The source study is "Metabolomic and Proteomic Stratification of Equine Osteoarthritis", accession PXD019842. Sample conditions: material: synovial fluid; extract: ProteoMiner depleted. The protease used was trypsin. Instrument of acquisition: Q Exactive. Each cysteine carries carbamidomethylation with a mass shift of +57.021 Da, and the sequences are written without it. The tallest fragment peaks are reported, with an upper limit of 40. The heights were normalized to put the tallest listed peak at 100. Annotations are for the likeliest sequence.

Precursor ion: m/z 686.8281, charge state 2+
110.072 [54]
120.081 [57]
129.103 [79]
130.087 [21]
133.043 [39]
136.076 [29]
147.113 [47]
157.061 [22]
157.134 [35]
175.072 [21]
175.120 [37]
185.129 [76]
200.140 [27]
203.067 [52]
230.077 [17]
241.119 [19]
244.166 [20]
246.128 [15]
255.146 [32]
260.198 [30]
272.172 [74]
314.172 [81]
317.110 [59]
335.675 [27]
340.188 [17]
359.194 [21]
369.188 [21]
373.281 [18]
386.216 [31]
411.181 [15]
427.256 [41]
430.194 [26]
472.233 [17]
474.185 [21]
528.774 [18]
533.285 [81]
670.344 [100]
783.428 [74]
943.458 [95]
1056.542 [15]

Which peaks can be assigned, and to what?
175.120	y1
272.172	y2
386.216	y3
533.285	y4
670.344	y5
335.675	y5(2+)
783.428	y6
943.458	y7
472.233	y7(2+)
1056.542	y8
528.774	y8(2+)
203.067	b2
317.110	b3
430.194	b4
255.146	y2-NH3
369.188	y3-NH3
175.072	a2
230.077	internal-DN
411.181	internal-CLH
110.072	Imm-H
120.081	Imm-F
133.043	Imm-C(cam)

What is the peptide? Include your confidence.
SDNLCLHFNPR (secure)